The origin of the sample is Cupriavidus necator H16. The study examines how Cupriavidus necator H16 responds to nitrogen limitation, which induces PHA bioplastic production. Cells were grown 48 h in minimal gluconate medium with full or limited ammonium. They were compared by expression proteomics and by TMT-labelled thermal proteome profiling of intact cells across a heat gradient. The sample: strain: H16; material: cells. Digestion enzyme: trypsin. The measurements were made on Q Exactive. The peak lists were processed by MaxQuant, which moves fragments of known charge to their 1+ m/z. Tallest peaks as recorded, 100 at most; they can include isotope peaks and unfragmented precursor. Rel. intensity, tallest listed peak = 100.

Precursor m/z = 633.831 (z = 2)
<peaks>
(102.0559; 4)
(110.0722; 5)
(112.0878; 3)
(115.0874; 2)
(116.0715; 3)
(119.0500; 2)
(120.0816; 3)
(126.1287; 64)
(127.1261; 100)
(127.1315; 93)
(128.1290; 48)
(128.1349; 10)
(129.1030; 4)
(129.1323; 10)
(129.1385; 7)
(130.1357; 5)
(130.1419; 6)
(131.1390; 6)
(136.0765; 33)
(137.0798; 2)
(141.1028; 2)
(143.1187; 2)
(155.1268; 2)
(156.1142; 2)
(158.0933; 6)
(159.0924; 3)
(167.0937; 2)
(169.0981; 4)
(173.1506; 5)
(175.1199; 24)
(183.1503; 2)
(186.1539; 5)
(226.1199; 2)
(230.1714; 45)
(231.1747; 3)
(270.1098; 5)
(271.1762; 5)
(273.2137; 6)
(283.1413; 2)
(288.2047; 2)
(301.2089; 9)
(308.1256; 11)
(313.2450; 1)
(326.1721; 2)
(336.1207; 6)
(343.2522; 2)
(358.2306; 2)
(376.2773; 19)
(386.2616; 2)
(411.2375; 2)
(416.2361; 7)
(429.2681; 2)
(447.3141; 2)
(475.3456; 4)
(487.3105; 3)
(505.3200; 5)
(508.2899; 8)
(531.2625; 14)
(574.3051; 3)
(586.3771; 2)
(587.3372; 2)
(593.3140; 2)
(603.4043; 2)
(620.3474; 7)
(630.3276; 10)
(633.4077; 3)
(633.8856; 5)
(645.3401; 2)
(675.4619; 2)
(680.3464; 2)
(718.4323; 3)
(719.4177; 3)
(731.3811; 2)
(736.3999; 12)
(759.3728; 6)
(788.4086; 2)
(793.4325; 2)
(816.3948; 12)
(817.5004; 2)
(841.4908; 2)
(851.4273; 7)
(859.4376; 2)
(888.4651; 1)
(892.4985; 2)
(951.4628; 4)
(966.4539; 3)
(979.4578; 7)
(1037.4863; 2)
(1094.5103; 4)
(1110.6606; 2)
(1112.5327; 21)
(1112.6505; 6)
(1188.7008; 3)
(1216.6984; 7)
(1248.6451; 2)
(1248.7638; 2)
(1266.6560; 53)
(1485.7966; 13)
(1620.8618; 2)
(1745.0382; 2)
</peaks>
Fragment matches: 102.0559 is immonium E; 112.0878 is immonium R-NH3; 126.1287 is reporter; 127.1261 is reporter; 127.1315 is reporter; 128.1290 is reporter; 128.1349 is reporter; 129.1323 is reporter; 129.1385 is reporter; 130.1357 is reporter; 130.1419 is reporter; 131.1390 is reporter; 136.0765 is immonium Y; 137.0798 is immonium Y isotope; 158.0933 is y1-NH3; 175.1199 is y1; 230.1714 is whole tag; 231.1747 is whole tag isotope; 271.1762 is y2-NH3; 273.2137 is a1; 288.2047 is y2; 301.2089 is b1; 416.2361 is b2; 508.2899 is y4; 531.2625 is b3; 630.3276 is b4; 731.3811 is a5; 736.3999 is y6; 759.3728 is b5; 816.3948 is b6; 851.4273 is y7; 951.4628 is a7; 966.4539 is y8; 979.4578 is b7; 1266.6560 is precursor
Candidates:
* (tmt)-ADDVEGYLR - near certain
Mods: a TMT 6/10/11-plex tag on the N-terminus | Molecular formula: C52[13C]4H88N13[15N]O19 | Theoretical neutral mass: 1265.6455 Da | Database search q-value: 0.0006 | Source protein: 30S ribosomal protein S1 (rpsA, Q0KDH6) | Position in protein: 476-484 | Protein's organism: Cupriavidus necator | Observed mass: 1265.647 Da | Order taken from the database: none